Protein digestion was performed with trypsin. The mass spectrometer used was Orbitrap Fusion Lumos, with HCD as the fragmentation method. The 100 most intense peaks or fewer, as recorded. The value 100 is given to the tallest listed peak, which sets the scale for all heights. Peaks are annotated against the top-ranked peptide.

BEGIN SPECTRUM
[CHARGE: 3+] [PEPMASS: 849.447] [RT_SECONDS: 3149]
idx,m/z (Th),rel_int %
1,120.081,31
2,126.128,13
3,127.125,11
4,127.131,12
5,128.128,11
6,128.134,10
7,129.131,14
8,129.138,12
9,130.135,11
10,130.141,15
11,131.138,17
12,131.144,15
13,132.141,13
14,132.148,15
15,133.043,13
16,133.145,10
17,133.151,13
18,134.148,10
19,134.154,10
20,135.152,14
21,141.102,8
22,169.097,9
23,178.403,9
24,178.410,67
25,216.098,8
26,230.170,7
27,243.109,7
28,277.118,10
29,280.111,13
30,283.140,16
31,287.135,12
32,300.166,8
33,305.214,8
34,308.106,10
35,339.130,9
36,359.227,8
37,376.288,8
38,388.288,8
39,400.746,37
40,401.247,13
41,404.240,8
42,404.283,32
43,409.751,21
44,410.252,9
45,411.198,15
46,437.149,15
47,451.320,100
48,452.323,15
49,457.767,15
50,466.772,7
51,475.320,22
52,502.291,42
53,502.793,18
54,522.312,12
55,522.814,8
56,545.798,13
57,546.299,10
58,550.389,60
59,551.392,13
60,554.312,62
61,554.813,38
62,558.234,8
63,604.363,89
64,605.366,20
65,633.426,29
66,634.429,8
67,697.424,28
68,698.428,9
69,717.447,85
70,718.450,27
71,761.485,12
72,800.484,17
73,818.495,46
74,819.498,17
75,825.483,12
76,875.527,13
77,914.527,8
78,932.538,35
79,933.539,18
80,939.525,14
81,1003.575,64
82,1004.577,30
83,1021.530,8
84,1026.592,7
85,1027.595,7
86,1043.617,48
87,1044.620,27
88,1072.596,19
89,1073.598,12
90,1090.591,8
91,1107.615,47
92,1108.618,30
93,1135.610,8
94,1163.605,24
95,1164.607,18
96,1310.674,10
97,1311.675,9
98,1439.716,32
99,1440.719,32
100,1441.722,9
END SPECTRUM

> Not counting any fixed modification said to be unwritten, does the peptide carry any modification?
Yes, the peptide is modified: a TMTpro tag on the N-terminus, carbamidomethylation on C8, oxidation on M15 and a TMTpro tag on K17.

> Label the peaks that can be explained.
451.320 y1 | 604.363 b3 | 717.447 b4 | 1003.575 b7 | 554.312 y7++ | 550.389 y2 | 1043.617 y7-CH4SO | 1107.615 y7 | 818.495 b5 | 554.813 y7++ isotope | 932.538 b6 | 1440.719 b10 isotope | 404.283 b1 | 1439.716 b10 | 120.081 F immonium | 1004.577 b7 isotope | 1108.618 y7 isotope | 633.426 y3-CH4SO | 697.424 y3 | 1044.620 y7-CH4SO isotope | 718.450 b4 isotope | 1163.605 b8 | 475.320 b2 | 605.366 b3 isotope | 1164.607 b8 isotope | 933.539 b6 isotope | 131.138 reporter | 800.484 b5-H2O | 819.498 b5 isotope | 283.140 internal PAN | 437.149 internal C(cam)FE | 130.141 reporter | 132.148 reporter | 452.323 y1 isotope | 411.198 internal PANQ | 131.144 reporter | 939.525 y5 | 135.152 reporter | 129.131 reporter | 133.151 reporter | 126.128 reporter | 545.798 y7-NH3++ | 551.392 y2 isotope | 133.043 C(cam) immonium | 132.141 reporter | 875.527 y5-CH4SO | 280.111 internal C(cam)F-CO | 127.131 reporter | 761.485 y4-CH4SO | 522.312 y7-CH4SO++ | 129.138 reporter | 825.483 y4 | 287.135 internal TNA | 128.128 reporter | 127.125 reporter | 130.135 reporter | 133.145 reporter | 128.134 reporter | 308.106 internal C(cam)F | 1310.674 b9 | 277.118 internal FE | 134.154 reporter | 546.299 y7-NH3++ isotope | 134.148 reporter | 1311.675 b9 isotope | 1441.722 b10 2nd isotope | 169.097 internal PA | 698.428 y3 isotope | 216.098 internal TN | 305.214 intact tag | 558.234 internal PANQM(ox) | 522.814 y7-CH4SO++ isotope | 141.102 internal PA-CO | 1135.610 a8 | 1090.591 y7-NH3 | 376.288 a1 | 914.527 b6-H2O | 634.429 y3-CH4SO isotope | 243.109 internal NQ

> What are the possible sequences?
(tmtpro)-VAEITNAC(cam)FEPANQM(ox)VK(tmtpro) (confident)

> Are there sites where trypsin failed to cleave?
No.

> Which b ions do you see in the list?
b1, b2, b3, b4, b5, b6, b7, b8, b9 and b10.

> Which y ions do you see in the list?
y1, y2, y3, y4, y5 and y7.

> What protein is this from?
Tubulin alpha-1A chain (TUBA1A, Q71U36), residues 288 to 304 (shared; other genes: 5).